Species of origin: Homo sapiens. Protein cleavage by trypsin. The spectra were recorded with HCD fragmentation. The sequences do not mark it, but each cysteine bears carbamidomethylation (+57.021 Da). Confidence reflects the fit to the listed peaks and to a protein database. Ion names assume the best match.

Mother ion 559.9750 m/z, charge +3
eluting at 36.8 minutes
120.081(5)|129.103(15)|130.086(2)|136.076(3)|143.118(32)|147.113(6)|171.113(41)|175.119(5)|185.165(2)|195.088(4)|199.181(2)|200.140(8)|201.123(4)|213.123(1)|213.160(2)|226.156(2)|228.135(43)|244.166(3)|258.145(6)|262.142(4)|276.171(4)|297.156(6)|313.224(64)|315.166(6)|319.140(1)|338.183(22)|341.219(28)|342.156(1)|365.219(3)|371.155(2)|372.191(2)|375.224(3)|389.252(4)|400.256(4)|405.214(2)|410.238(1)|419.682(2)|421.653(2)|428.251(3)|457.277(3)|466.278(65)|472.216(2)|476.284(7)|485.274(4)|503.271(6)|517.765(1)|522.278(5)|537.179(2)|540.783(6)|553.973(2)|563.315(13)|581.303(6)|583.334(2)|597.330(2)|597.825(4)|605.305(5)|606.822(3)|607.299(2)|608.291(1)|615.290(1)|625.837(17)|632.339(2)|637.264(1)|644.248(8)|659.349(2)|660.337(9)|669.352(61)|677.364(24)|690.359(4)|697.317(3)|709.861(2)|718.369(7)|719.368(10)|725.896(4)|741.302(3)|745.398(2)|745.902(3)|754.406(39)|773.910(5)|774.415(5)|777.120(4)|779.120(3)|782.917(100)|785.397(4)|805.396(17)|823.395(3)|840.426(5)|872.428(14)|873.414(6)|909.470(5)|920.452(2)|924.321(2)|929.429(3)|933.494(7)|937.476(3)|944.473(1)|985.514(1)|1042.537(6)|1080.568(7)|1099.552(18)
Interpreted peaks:
y1+ +K	147.113
y3+ +YR	466.278
y4+ +D	581.303
y5+ +H	718.369
y6+ +S	805.396
y7+ +K	933.494
y8+ +F	1080.568
y8++	540.783
y9++ +I	597.330
y10++ +G	625.837
y11++ +S	669.352
y12++ +I	725.896
y13++ +G	754.406
y13+++	503.271
y14++ +G	782.917
y14+++	522.278
b2+ +IG	171.113
b3+ +G	228.135
b4+ +I	341.219
b5+ +S	428.251
b6+ +G	485.274
b12++	606.822
y1-H2O+	129.103
y1-NH3+	130.086
y13-H2O++	745.398
y14-H2O++	773.910
b5-H2O+	410.238
a2+	143.118
a3+	200.140
a4+	313.224
a5+	400.256
a6+	457.277
prec-H2O+++	553.973
internal IS	201.123
internal GIS	258.145
internal FK	276.171
internal GGIS	315.166
internal SGIF	405.214
immonium F	120.081
immonium Y	136.076
y13-H2O++ 13C	745.902
y14-H2O++ 13C	774.415
Sequence: IGGISGIFKSHDYRK 0.99
Mods: none
Molecular formula: C76H120N22O21
Theoretical neutral mass: 1676.8998 Da
Error: +2.0 ppm
Bond coverage: 13 of 14
Measured neutral mass: 1676.903 Da
Order not fixed by the main ion series: Y13-R14